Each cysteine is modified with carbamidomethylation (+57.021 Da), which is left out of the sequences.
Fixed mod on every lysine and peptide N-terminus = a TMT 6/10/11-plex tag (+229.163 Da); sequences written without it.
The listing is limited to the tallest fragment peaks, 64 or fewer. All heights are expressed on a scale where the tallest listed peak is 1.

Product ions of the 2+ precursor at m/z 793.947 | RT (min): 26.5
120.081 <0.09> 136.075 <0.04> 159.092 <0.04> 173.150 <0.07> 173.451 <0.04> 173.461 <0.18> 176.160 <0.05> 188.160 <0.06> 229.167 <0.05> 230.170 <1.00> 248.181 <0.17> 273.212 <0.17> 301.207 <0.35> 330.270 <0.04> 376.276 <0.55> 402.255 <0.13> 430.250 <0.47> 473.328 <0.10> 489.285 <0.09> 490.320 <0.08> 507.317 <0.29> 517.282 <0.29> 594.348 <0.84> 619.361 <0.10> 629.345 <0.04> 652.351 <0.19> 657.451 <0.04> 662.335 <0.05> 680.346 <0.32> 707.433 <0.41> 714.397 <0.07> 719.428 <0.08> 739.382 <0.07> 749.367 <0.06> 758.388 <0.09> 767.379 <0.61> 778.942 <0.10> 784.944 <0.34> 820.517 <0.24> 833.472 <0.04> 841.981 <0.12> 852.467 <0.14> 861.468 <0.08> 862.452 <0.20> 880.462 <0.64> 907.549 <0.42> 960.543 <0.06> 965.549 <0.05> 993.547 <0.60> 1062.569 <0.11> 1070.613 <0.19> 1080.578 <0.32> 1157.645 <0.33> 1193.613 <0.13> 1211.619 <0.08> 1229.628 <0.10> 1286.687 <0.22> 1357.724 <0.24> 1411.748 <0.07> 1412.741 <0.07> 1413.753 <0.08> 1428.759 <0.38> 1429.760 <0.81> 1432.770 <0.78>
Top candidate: AESYSLISMK, 99%
Modified residues: only the fixed ones; Chemical formula: C65[13C]8H121N13[15N]2O21S; Cleavages seen: 9 of 9; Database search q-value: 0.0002
Fragment ions: 230.170 is tag ion, 594.348 is y3+, 880.462 is b6+, 767.379 is b5+, 993.547 is b7+, 376.276 is y1+, 430.250 is b2+, 907.549 is y6+, 707.433 is y4+, 301.207 is b1+, 784.944 is precursor-H2O++, 1157.645 is y8+, 1080.578 is b8+, 680.346 is b4+, 507.317 is y2+, 517.282 is b3+, 820.517 is y5+, 1286.687 is y9+, 862.452 is b6-H2O+, 652.351 is a4+, 1070.613 is y7+, 273.212 is a1+, 852.467 is a6+, 1193.613 is b9-H2O+, 402.255 is a2+, 1062.569 is b8-H2O+, 489.285 is a3+, 1211.619 is b9+, 739.382 is a5+, 749.367 is b5-H2O+, 965.549 is a7+, 662.335 is b4-H2O+, 136.075 is imm. Y

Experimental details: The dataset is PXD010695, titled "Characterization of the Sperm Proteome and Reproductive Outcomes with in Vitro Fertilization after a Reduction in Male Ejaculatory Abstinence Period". Sample organism: Homo sapiens. Sample conditions: material: sperm from semen; clinical group: normal. The digesting enzyme was trypsin. MS2 spectra: HCD, acquired on Orbitrap Fusion.